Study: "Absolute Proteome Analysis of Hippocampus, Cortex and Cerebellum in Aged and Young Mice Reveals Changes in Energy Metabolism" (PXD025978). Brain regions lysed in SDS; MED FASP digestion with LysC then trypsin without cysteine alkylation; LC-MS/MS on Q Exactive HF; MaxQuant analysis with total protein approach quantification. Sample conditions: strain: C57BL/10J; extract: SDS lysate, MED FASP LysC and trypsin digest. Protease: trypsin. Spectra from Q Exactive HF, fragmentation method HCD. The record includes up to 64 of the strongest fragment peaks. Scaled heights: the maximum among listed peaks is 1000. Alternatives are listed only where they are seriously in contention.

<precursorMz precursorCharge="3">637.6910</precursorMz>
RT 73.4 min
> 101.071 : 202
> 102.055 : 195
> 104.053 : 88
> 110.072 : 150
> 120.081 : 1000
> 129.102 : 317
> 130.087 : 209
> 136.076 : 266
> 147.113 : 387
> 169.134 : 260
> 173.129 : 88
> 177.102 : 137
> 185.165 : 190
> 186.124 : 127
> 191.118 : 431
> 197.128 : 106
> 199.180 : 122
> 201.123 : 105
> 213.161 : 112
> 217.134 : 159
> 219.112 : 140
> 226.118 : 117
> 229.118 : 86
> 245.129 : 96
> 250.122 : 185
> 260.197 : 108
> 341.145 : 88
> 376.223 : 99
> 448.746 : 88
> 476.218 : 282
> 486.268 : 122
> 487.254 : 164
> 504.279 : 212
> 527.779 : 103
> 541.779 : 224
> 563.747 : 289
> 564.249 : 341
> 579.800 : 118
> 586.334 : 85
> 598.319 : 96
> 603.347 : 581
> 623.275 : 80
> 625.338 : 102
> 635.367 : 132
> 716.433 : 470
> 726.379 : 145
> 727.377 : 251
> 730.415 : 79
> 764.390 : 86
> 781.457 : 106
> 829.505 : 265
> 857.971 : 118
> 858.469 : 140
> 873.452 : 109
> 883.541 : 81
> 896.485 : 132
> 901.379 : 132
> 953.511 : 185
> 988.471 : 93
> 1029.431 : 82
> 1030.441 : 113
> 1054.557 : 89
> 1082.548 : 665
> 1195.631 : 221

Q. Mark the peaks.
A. 101.071 [Imm-Q] | 102.055 [Imm-E] | 129.102 [y1-H2O] | 130.087 [y1-NH3] | 147.113 [y1] | 169.134 [a2] | 197.128 [b2] | 376.223 [y3] | 448.746 [b8(2+)] | 486.268 [y4-H2O] | 487.254 [y4-NH3] | 504.279 [y4] | 541.779 [b10(2+)] | 598.319 [b11(2+)] | 603.347 [y5] | 716.433 [y6] | 781.457 [b7] | 857.971 [y15(2+)] | 858.469 [y15(2+)+i] | 896.485 [b8] | 953.511 [b9] | 1054.557 [a10] | 1082.548 [b10] | 1195.631 [b11]

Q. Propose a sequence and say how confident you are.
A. PVTRVLDDGELLVQQTK, very high, 99%